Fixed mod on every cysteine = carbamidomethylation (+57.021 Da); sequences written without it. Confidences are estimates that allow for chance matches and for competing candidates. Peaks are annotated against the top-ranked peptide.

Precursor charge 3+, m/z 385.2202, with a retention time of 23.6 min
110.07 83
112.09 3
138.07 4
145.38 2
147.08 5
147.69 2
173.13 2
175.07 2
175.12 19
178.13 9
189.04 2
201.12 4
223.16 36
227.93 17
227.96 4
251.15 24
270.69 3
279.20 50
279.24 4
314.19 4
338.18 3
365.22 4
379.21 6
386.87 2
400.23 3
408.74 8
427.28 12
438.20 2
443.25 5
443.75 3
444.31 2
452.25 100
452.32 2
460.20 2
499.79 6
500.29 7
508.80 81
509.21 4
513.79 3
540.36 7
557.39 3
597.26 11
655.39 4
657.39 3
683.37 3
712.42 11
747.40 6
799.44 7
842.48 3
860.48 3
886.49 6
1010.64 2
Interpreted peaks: y1 = 175.12, y3 = 444.31, y4 = 557.39, y4^2 = 279.20, y6^2 = 365.22, y7^2 = 408.74, y8^2 = 452.25, y9^2 = 508.80, b2 = 251.15, b3 = 338.18, b6 = 597.26, y2-17 = 314.19, y3-17 = 427.28, y4-17 = 540.36, y4-17^2 = 270.69, y5-17 = 655.39, y6-17 = 712.42, y7-17 = 799.44, y7-17^2 = 400.23, y8-17 = 886.49, y8-18^2 = 443.25, y8-17^2 = 443.75, y9-18^2 = 499.79, y9-17^2 = 500.29, a2 = 223.16, precursor-18^3 = 379.21, int(SS-28) = 147.08, int(LS-28) = 173.13, int(SS) = 175.07, int(LS) = 201.12, Imm-H = 110.07, Imm-R-17 = 112.09
Assignment: HLSSGDLLRR 99%
Monoisotopic mass: 1152.6364 Da; Precursor error: +2.1 ppm; Matched intensity: 87%; Cleavages seen: 7 of 9; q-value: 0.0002; Taxon: Heterocephalus glaber; Measured neutral mass: 1152.639 Da; Residues whose order the peaks leave open: G5-D6, L8-R9

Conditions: Organisms in this study: Mus musculus and Heterocephalus glaber. Proteins were digested with trypsin. Instrument: Orbitrap Exploris 480; fragmentation: HCD.